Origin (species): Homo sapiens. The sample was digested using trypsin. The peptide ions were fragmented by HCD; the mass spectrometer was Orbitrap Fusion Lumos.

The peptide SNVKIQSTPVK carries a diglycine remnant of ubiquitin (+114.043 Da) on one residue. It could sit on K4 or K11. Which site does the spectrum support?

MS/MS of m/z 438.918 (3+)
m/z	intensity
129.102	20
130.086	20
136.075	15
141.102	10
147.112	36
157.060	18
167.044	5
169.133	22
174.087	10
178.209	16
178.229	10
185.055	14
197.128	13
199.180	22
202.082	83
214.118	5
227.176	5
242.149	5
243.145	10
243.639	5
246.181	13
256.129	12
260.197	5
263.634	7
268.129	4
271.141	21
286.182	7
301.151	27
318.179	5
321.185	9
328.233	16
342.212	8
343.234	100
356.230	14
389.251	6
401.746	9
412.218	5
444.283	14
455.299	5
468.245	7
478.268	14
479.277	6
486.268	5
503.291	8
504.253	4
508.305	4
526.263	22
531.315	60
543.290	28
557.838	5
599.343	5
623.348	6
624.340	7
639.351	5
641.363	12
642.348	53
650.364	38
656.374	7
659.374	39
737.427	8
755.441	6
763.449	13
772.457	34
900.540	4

With the modification at K4, the peptide reads SNVK(+114.04)IQSTPVK. When tested against y_3+ at 343.234, y_5+ at 531.315 and y_6+ at 659.374, the placement at K4 holds and the placement at K11 does not.

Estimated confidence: almost certain, 99%
Peak annotations:
| m/z | ion |
|---|---|
| 147.11 | y_1+ +K |
| 246.18 | y_2+ +V |
| 343.23 | y_3+ +P |
| 444.28 | y_4+ +T |
| 531.32 | y_5+ +S |
| 659.37 | y_6+ +Q |
| 772.46 | y_7+ +I |
| 202.08 | b_2+ +SN |
| 301.15 | b_3+ +V |
| 543.29 | b_4+ +K(+114.04) |
| 656.37 | b_5+ +I |
| 129.10 | y_1-H2O+ |
| 130.09 | y_1-NH3+ |
| 641.36 | y_6-H2O+ |
| 642.35 | y_6-NH3+ |
| 321.19 | y_6-H2O++ |
| 185.06 | b_2-NH3+ |
| 526.26 | b_4-NH3+ |
| 263.63 | b_4-NH3++ |
| 639.35 | b_5-NH3+ |
| 174.09 | a_2+ |
| 169.13 | PV-CO internal |
| 197.13 | PV internal |
| 214.12 | NV internal |
| 242.15 | IQ internal |
| 328.23 | K(+114.04)I-CO internal |
| 342.21 | VK(+114.04) internal |
| 356.23 | K(+114.04)I internal |
| 455.30 | VK(+114.04)I internal |